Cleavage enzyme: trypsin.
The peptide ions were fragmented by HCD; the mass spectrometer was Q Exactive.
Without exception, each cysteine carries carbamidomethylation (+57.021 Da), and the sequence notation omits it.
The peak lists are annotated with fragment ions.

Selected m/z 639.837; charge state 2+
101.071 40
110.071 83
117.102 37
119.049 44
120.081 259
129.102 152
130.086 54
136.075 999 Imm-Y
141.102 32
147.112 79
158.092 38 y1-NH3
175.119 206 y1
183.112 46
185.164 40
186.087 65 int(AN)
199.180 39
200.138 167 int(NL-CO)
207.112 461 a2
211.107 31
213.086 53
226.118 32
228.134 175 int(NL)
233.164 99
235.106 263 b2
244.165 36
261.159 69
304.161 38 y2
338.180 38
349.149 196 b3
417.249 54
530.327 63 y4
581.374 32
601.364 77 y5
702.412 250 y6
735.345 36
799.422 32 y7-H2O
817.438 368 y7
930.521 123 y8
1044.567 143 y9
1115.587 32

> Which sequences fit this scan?
YANLDTALIER [confident, 99%]

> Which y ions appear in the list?
y1, y2, y4, y5, y6, y7, y8 and y9.

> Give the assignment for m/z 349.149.
Assignment for m/z 349.149: b3, i.e. the first 3 residues (YAN), charge 1+.